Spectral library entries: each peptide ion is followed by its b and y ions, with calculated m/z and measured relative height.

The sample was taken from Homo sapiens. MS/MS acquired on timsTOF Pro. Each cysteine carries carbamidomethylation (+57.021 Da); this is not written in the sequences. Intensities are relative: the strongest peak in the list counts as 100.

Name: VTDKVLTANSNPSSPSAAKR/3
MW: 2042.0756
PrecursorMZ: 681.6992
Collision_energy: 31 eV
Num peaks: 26
358.706 60 y7++
444.245 46 b4
450.749 100 y9++
471.766 28 b9++
532.320 23 y5
543.314 45 b5
551.286 47 y11++
572.304 5 b11++
608.307 55 y12++
629.373 38 y6
656.398 24 b6
664.346 65 b13++
694.350 43 y14++
716.405 12 y7
750.892 56 y15++
757.445 24 b7
800.426 51 y16++
803.437 25 y8
828.483 12 b8
864.474 63 y17++
900.490 12 y9
942.525 29 b9
1014.533 35 y10
1029.557 25 b10
1143.600 29 b11
1215.608 46 y12

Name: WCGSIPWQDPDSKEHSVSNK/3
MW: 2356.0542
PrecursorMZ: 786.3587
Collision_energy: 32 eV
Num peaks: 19
347.117 100 b2
348.188 84 y3
404.139 34 b3
447.256 45 y4
491.171 69 b4
508.262 77 y9++
534.288 33 y5
604.255 70 b5
614.302 82 y11++
671.347 66 y6
671.815 67 y12++
735.845 50 y13++
779.343 15 b13++
877.411 82 y15++
928.485 77 y8
933.953 82 y16++
1005.979 80 y18++
1085.995 50 y19++
1227.596 67 y11

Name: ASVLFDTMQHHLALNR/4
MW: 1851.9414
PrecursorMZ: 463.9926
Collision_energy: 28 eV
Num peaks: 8
258.145 71 b3
473.283 50 y4
586.367 51 y5
723.426 63 y6
741.867 55 y12++
798.409 40 y13++
860.485 100 y7
1119.584 61 y9

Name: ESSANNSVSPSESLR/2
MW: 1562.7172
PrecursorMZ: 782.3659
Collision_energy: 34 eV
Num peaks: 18
288.203 22 y2
375.151 22 b4
375.235 12 y3
489.194 18 b5
591.310 27 y5
603.237 20 b6
688.362 75 y6
690.269 18 b7
775.394 100 y7
789.337 19 b8
874.463 62 y8
876.369 29 b9
961.495 19 y9
1075.538 27 y10
1189.497 9 b12
1189.581 13 y11
1260.618 21 y12
1347.650 9 y13

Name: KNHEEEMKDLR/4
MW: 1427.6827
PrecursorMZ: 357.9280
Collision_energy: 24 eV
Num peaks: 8
288.203 71 y2
380.204 78 b3
403.230 100 y3
531.325 62 y4
638.289 70 b5
662.365 69 y5
767.332 65 b6
791.408 65 y6

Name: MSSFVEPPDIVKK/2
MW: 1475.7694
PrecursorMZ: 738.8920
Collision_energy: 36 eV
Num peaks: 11
275.208 56 y2
306.112 86 b3
453.180 18 b4
487.360 8 y4
552.249 68 b5
681.291 70 b6
699.440 87 y6
796.493 71 y7
925.535 100 y8
1024.604 47 y9
1171.672 24 y10

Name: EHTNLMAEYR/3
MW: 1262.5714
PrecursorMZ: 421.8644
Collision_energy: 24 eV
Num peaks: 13
267.109 23 b2
335.155 20 y5++
338.182 33 y2
368.156 14 b3
467.225 38 y3
482.199 52 b4
538.262 100 y4
595.283 36 b5
669.302 23 y5
726.324 9 b6
782.387 12 y6
797.361 13 b7
1134.536 8 y9

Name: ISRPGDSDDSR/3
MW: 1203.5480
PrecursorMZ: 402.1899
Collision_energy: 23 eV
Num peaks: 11
262.151 100 y2
357.224 48 b3
377.178 45 y3
454.277 98 b4
492.205 8 y4
502.723 34 y9++
546.239 99 y10++
579.237 70 y5
626.326 64 b6
751.285 69 y7
848.338 54 y8

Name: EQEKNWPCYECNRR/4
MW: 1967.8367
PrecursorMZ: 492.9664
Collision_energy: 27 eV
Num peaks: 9
445.263 16 y3
449.203 28 y6++
515.246 30 b4
529.219 100 y7++
577.745 62 y8++
605.294 26 y4
629.289 24 b5
670.785 26 y9++
727.806 26 y10++

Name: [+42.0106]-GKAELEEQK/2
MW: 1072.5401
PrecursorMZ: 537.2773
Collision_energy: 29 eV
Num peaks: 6
404.214 86 y3
533.257 46 y4
646.341 100 y5
670.341 60 b6
775.383 61 y6
846.420 35 y7